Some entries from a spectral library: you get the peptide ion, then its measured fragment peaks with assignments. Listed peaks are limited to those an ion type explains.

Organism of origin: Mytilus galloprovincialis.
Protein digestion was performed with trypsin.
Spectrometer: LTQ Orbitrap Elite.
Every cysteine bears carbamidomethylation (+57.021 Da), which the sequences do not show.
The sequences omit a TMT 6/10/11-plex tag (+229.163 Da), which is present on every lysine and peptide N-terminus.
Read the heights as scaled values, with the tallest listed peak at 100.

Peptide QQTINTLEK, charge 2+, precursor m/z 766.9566
> 230.170/100 (cleaved tag)
> 358.229/28 (b(1))
> 376.275/26 (y(1))
> 458.292/8 (a(2))
> 486.287/23 (b(2))
> 505.318/15 (y(2))
> 559.339/9 (a(3))
> 587.335/27 (b(3))
> 618.404/18 (y(3))
> 700.420/19 (b(4))
> 814.459/23 (b(5))
> 833.493/15 (y(5))
> 915.505/19 (b(6))
Posterior probability: 0.99

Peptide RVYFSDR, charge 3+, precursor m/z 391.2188
> 112.087/11 (imm R-17)
> 120.081/82 (imm F)
> 136.076/100 (imm Y)
> 158.092/15 (y(1)-17)
> 175.072/4 (internal SD-28)
> 175.119/83 (y(1))
> 203.067/5 (internal SD)
> 230.170/17 (cleaved tag)
> 235.145/3 (internal VY-28)
> 263.139/5 (internal VY)
> 273.120/13 (y(2)-17)
> 283.144/8 (internal YF-28)
> 290.147/7 (y(2))
> 311.141/5 (internal YF)
> 350.136/3 (internal FSD)
> 360.152/13 (y(3)-17)
> 377.178/66 (y(3))
> 386.272/4 (b(1))
> 468.313/59 (b(2)-17)
> 506.233/5 (y(4)-18)
> 507.220/3 (y(4)-17)
> 524.247/80 (y(4))
> 631.377/29 (b(3)-17)
> 687.309/43 (y(5))
> 778.441/4 (b(4)-17)
> 786.378/30 (y(6))
Posterior probability: 0.99

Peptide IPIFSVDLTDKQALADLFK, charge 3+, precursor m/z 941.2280
> 120.081/9 (imm F)
> 230.170/100 (cleaved tag)
> 315.259/45 (a(1))
> 343.254/42 (b(1))
> 358.213/3 (internal PIF)
> 376.276/11 (y(1))
> 440.306/3 (b(2))
> 523.343/9 (y(2))
> 525.396/2 (a(3))
> 553.390/3 (b(3))
> 636.428/16 (y(3))
> 659.340/6 (internal PIFSVD)
> 700.455/3 (b(4))
> 751.454/7 (y(4))
> 787.488/5 (b(5))
> 822.491/12 (y(5))
> 935.573/10 (y(6))
> 1001.585/5 (b(7))
> 1006.610/12 (y(7))
> 1134.656/3 (y(8))
> 1330.729/3 (b(10))
> 1491.913/3 (y(9))
> 1936.091/3 (y(13))
Posterior probability: 0.99

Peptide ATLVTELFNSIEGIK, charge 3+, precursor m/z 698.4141
> 102.055/13 (imm E)
> 120.081/25 (imm F)
> 230.170/16 (cleaved tag)
> 376.276/45 (y(1))
> 515.341/28 (b(3))
> 546.382/54 (y(3))
> 614.410/45 (b(4))
> 675.426/74 (y(4))
> 715.453/29 (b(5))
> 844.501/100 (b(6))
> 957.581/63 (b(7))
Posterior probability: 0.99

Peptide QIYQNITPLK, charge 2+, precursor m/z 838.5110
> 136.076/6 (imm Y)
> 230.170/83 (cleaved tag)
> 243.108/6 (internal QN)
> 292.129/6 (internal YQ)
> 330.234/26 (a(1))
> 358.229/70 (b(1))
> 376.275/39 (y(1))
> 406.172/6 (internal YQN)
> 443.318/16 (a(2))
> 471.313/63 (b(2))
> 489.360/10 (y(2))
> 586.413/100 (y(3))
> 606.382/7 (a(3))
> 634.377/44 (b(3))
> 687.462/41 (y(4))
> 734.437/9 (a(4))
> 762.434/34 (b(4))
> 800.543/16 (y(5))
> 876.477/74 (b(5))
> 914.585/13 (y(6))
> 961.562/23 (a(6))
> 989.561/32 (b(6))
> 1090.605/24 (b(7))
> 1205.703/12 (y(8))
Posterior probability: 0.99

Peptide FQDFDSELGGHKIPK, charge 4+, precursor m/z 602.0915
> 102.055/12 (imm E)
> 110.071/23 (imm H)
> 120.081/73 (imm F)
> 217.083/3 (internal SE)
> 230.170/75 (cleaved tag)
> 235.109/6 (internal DF-28)
> 252.110/7 (internal GGH)
> 263.104/4 (internal DF)
> 349.245/3 (a(1))
> 376.276/20 (y(1))
> 377.239/18 (b(1))
> 471.352/3 (internal KI)
> 473.329/80 (y(2))
> 505.298/19 (b(2))
> 586.414/14 (y(3))
> 609.368/10 (internal GGHK)
> 620.325/100 (b(3))
> 654.435/4 (y(8)(2+))
> 767.395/17 (b(4))
> 882.421/56 (b(5))
> 941.461/10 (a(6))
> 951.441/17 (b(6)-18)
> 969.454/22 (b(6))
> 1070.497/13 (a(7))
> 1080.482/6 (b(7)-18)
> 1098.492/36 (b(7))
> 1194.774/13 (y(7))
> 1325.619/5 (b(10))
Posterior probability: 0.99